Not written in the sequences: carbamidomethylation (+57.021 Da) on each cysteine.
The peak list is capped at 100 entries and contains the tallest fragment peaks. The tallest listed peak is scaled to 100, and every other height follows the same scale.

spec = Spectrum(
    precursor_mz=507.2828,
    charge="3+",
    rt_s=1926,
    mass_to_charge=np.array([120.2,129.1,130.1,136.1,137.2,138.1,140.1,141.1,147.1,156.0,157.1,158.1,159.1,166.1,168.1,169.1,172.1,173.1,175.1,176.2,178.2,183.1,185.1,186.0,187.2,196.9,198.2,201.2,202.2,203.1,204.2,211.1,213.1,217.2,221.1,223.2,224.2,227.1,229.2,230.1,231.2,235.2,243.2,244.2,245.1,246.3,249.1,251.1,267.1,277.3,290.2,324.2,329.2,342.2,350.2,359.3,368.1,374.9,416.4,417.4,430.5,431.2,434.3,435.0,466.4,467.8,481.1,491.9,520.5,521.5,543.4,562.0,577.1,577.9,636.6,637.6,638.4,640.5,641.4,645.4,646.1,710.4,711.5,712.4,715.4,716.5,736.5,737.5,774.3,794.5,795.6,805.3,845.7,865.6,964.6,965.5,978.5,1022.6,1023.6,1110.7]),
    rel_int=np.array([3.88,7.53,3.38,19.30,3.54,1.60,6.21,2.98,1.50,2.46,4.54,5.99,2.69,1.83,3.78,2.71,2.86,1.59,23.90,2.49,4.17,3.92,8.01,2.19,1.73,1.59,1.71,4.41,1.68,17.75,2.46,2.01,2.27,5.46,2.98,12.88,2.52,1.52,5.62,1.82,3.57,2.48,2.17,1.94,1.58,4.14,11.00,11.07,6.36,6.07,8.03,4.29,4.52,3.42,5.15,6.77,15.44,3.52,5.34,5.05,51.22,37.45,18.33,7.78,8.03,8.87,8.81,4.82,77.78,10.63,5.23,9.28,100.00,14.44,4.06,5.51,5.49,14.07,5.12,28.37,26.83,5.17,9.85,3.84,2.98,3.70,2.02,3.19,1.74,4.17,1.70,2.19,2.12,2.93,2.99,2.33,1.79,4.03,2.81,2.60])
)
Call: TEHLGDRAPIALAR (99%)
PTMs: none | Chemical formula: C65H110N22O20 | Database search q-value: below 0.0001 | Protein match: Phenylalanine--tRNA ligase alpha subunit (pheS, I7FN65) | Taxon: Mycolicibacterium smegmatis | Observed mass: 1518.827 Da | Stretches of unproven order: T1-E2, I10-A11
Explained peaks:
- 577.1: y11²⁺
- 520.5: y10²⁺
- 430.5: y12³⁺ or y4
- 645.4: y12²⁺
- 175.1: y1
- 434.3: y8²⁺
- 203.1: a2
- 368.1: b3
- 640.5: y6
- 711.5: y7
- 290.2: y8³⁺
- 359.3: y3
- 229.2: y2-NH3
- 543.4: y5
- 350.2: b3-H2O
- 641.4: y6 13C
- 491.9: y9²⁺
- 246.3: y2
- 712.4: y7 13C
- 231.2: b2
- 342.2: y3-NH3
- 213.1: b2-H2O

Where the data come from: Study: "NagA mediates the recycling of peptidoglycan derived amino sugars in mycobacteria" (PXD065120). Sampled organism(s): Mycolicibacterium smegmatis. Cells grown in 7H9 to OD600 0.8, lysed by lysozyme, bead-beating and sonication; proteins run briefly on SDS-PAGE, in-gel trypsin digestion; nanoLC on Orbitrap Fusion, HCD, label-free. Experimental condition: material: whole cells; medium: Middlebrook 7H9; time: mid-exponential phase (OD600 0.8); genotype: wild type. Enzymatic digestion was performed using trypsin. The spectra were recorded on Orbitrap Fusion. The fragment scans are low resolution (about ±0.5 m/z).